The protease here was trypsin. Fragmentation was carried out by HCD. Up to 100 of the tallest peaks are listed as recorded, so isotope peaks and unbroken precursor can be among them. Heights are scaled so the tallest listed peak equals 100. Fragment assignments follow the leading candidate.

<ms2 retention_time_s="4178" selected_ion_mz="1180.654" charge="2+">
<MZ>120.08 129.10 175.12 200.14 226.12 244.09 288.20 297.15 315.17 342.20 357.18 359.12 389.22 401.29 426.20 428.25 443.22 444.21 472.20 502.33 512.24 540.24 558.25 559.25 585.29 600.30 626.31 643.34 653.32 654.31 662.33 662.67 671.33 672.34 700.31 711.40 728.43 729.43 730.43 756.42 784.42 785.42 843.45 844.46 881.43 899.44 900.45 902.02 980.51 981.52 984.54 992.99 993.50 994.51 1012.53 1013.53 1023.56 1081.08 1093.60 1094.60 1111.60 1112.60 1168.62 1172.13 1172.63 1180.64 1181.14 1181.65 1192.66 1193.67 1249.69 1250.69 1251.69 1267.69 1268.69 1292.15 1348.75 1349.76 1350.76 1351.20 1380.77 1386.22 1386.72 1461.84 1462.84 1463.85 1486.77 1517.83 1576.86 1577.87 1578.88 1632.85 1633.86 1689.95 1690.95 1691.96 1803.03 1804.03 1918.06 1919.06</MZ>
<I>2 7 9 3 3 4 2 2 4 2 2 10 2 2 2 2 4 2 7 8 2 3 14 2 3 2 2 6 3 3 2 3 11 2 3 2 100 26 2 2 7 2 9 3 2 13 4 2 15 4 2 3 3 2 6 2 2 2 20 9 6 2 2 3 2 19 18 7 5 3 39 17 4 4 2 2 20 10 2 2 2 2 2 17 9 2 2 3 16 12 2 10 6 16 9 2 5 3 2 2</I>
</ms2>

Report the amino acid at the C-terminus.
The residue is arginine (R).

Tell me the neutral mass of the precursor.
It comes to 2359.293 Da, via (m/z − 1.00728) × 2.

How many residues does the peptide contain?
Residues: 21.

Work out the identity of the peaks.
y1 +R 175.12
y2 +L 288.20
y3 +L 401.29
y4 +T 502.33
y6 +PE 728.43
y7 +D 843.45
y8 +H 980.51
y9 +L 1093.60
y10 +V 1192.66
y11 +G 1249.69
y12 +V 1348.75
y13 +L 1461.84
y14 +D 1576.86
y15 +L 1689.95
y16 +I 1803.03
y16(2+) 902.02
y17 +D 1918.06
y18(2+) +Q 1023.56
y19(2+) +D 1081.08
b2 +AK 200.14
b3 +D 315.17
b4 +Q 443.22
b5 +D 558.25
b6 +I 671.33
b7 +L 784.42
b8 +D 899.44
b9 +L 1012.53
b10 +V 1111.60
b11 +G 1168.62
b12 +V 1267.69
b13 +L 1380.77
b14 +H 1517.83
b15 +D 1632.85
y6-NH3 711.40
b3-H2O 297.15
b4-NH3 426.20
b5-H2O 540.24
b6-H2O 653.32
b6-NH3 654.31
b8-H2O 881.43
a6 643.34
a7 756.42
precursor-NH3(2+) 1172.13
precursor(2+) 1180.64
internal DQ 244.09
internal DIL 342.20
internal QDI 357.18
internal DQD 359.12
internal DQDI 472.20
b5 iso1 559.25
b6 iso1 672.34
y6 iso1 729.43
y6 iso2 730.43
b7 iso1 785.42
y7 iso1 844.46
b8 iso1 900.45
y8 iso1 981.52
b9 iso1 1013.53
y9 iso1 1094.60
b10 iso1 1112.60
precursor-NH3(2+) iso1 1172.63
precursor(2+) iso1 1181.14
precursor(2+) iso2 1181.65
y10 iso1 1193.67
y11 iso1 1250.69
y11 iso2 1251.69
b12 iso1 1268.69
y12 iso1 1349.76
y12 iso2 1350.76
y13 iso1 1462.84
y13 iso2 1463.85
y14 iso1 1577.87
y14 iso2 1578.88
b15 iso1 1633.86
y15 iso1 1690.95
y15 iso2 1691.96
y16 iso1 1804.03
y17 iso1 1919.06

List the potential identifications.
AKDQDILDLVGVLHDPETLLR
Conf.: fairly confident